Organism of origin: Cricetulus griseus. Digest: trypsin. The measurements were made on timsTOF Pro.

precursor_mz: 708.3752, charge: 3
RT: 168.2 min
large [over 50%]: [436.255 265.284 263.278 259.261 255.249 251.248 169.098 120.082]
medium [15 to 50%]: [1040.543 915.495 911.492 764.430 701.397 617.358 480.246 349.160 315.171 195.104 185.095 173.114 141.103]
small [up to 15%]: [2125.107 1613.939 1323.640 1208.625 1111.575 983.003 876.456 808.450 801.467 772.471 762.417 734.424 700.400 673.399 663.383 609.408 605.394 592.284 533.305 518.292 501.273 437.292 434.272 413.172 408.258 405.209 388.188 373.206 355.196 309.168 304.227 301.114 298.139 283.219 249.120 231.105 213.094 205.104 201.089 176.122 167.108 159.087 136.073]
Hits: {"[+304.2071]-MPPAVDPAEFFVLTER": 0.99}
Mods: a TMTpro tag on the N-terminus; Error: -2.6 ppm; Bonds covered: 12 of 15; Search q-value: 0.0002; Order not shown by the fragments: P3-A4, T14-R16
Labelled peaks:
405.209	y3
518.292	y4
617.358	y5
764.430	y6
911.492	y7
1040.543	y8
1111.575	y9
1208.625	y10
1323.640	y11
436.255	b1
533.305	b2
701.397	b4
915.495	b6
388.188	y3-NH3
501.273	y4-NH3
408.258	a1
673.399	a4
298.139	PAE internal
480.246	PPAVD internal
120.082	Imm-F